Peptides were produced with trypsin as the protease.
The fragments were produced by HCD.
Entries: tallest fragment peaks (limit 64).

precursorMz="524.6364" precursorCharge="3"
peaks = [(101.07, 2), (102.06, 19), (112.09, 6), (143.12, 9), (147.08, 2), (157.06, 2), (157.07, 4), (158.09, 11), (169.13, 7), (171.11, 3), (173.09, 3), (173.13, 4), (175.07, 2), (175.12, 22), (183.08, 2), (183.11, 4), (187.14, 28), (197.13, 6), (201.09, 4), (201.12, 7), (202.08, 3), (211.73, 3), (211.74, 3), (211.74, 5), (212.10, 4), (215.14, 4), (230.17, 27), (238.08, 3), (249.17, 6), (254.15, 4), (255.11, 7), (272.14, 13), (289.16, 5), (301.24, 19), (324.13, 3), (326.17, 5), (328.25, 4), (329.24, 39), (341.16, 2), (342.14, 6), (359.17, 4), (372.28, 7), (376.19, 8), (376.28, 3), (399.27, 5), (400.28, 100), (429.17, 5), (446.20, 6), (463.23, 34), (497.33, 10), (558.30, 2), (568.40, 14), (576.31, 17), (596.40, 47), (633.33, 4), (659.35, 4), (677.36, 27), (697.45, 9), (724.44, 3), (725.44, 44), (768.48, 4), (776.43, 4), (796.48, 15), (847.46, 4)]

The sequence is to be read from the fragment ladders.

The 3+ precursor at m/z 524.6364 corresponds to a neutral mass of 1570.887 Da.

The y ions, taken from the C-terminus, build up from water plus a proton (19.018):
y1 175.12: +156.10 = R
y2 289.16: +114.04 = N
y3 376.19: +87.03 = S
y4 463.23: +87.04 = S
y5 576.31: +113.08 = L/I
y6 677.36: +101.05 = T
y7 776.43: +99.07 = V
y8 847.46: +71.03 = A
From the last y ion to the intact peptide (MH+): 724.43 = an open gap

From the N-terminus, the b series, with one proton (1.007) as its origin:
b1 329.24: +328.23 = V with the terminal +229.16
b2 400.28: +71.04 = A
b3 497.33: +97.05 = P
b4 596.40: +99.07 = V
b5 725.44: +129.04 = E
b6 796.48: +71.04 = A

Spectrum assigned to [TMT6plex]-VAPVEAVTISSNR (calc. 1570.888 Da). Caveat: nothing in these steps tells L from I.

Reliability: 0.99
Annotation:
102.06 → imm. E
112.09 → imm. R-NH3
143.12 → int. AV-CO
147.08 → int. SS-CO
157.06 → int. SS-H2O
158.09 → y1-NH3
169.13 → int. PV-CO
171.11 → int. AV
173.09 → int. EA-CO
173.13 → int. VT-CO
175.07 → int. SS
175.12 → y1
183.08 → int. EA-H2O
183.11 → int. VT-H2O
187.14 → int. TI-CO
197.13 → int. PV
201.09 → int. EA
201.12 → int. VT
202.08 → int. SN
215.14 → int. TI
230.17 → cleaved tag
272.14 → y2-NH3
289.16 → y2
301.24 → a1
326.17 → int. PVE
329.24 → b1
359.17 → y3-NH3
372.28 → a2
376.19 → y3
400.28 → b2
446.20 → y4-NH3
463.23 → y4
497.33 → b3
558.30 → y5-H2O
568.40 → a4
576.31 → y5
596.40 → b4
659.35 → y6-H2O
677.36 → y6
697.45 → a5
725.44 → b5
768.48 → a6
776.43 → y7
796.48 → b6
847.46 → y8